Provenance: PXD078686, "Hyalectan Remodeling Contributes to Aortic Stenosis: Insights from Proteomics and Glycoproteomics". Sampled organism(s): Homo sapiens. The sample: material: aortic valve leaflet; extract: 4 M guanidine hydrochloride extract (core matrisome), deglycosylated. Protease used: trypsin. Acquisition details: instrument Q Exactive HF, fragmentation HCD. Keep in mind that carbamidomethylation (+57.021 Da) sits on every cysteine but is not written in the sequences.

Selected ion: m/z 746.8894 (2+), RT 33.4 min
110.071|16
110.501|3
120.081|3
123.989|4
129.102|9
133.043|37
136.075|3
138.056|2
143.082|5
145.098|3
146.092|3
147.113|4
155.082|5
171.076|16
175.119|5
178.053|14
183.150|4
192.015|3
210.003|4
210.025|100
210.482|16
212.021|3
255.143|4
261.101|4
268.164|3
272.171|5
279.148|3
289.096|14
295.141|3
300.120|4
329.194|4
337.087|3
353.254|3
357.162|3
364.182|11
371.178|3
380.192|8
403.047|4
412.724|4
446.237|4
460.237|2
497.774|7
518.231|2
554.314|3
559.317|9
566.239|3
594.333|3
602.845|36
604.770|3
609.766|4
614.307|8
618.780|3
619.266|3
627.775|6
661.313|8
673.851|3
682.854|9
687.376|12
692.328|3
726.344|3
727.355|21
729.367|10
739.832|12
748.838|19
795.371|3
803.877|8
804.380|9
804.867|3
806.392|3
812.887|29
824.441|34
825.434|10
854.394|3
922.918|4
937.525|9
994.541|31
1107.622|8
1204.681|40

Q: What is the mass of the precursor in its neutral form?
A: It comes to 1491.764 Da, via (m/z − 1.00728) × 2.

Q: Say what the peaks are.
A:
* 175.119 = y1
* 272.171 = y2
* 446.237 = y4
* 559.317 = y5
* 687.376 = y6
* 824.441 = y7
* 412.724 = y7^2+
* 937.525 = y8
* 994.541 = y9
* 497.774 = y9^2+
* 1107.622 = y10
* 554.314 = y10^2+
* 1204.681 = y11
* 602.845 = y11^2+
* 682.854 = y12^2+
* 289.096 = b3
* 806.392 = b8
* 255.143 = y2-NH3
* 594.333 = y11-NH3^2+
* 673.851 = y12-H2O^2+
* 261.101 = a3
* 268.164 = PLG internal
* 110.071 = immonium H
* 133.043 = immonium C(cam)

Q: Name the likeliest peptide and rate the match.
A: GACPLGLHQLSSPR - 99%

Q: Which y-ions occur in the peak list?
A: y1, y2, y4, y5, y6, y7, y8, y9, y10, y11 and y12.

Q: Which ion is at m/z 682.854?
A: The peak at m/z 682.854 belongs to y12^2+, i.e. the last 12 residues (CPLGLHQLSSPR), charge 2+.

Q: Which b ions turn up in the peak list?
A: b3 and b8.